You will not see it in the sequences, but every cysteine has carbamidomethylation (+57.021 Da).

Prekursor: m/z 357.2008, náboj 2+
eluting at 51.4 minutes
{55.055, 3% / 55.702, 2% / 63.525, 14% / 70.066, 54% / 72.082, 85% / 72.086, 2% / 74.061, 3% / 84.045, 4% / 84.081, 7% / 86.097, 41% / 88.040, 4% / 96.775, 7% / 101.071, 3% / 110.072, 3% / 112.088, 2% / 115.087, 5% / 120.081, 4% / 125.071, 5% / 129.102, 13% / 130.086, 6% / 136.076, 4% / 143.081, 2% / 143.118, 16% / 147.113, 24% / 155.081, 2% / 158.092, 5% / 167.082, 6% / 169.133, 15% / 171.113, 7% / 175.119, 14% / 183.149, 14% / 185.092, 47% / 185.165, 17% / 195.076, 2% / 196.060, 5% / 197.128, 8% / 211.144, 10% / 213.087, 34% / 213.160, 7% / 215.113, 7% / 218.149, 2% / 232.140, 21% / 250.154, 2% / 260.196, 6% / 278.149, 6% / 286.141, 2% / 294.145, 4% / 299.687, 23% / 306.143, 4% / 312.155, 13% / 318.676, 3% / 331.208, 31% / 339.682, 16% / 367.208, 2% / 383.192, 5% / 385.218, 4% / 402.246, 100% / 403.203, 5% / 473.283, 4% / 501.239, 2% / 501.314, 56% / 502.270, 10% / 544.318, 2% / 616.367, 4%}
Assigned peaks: y1 175.119; y2 232.140; y3 331.208; y4 402.246; y5 501.314; y6++ 299.687; b2 213.087; b3 312.155; b4 383.192; y1-NH3 158.092; y2-NH3 215.113; y4-NH3 385.218; b2-H2O 195.076; b3-H2O 294.145; a1 88.040; a2 185.092; int(VA-CO) 143.118; int(PV-CO) 169.133; int(VA) 171.113; int(PV) 197.128; P immonium 70.066; V immonium 72.082; R-NH3 immonium 112.088
Putative peptide: DPVAVGR
Match confidence: 99%
Competing matches: -
Elemental formula: C30H52N10O10; Mass error: +0.4 ppm; Intensity explained: 67%; Cleavages seen: 6 of 6; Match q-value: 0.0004

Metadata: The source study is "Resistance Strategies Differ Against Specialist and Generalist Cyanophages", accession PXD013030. Cleaved with trypsin. For these measurements the instrument was Q Exactive and fragmentation was done by HCD.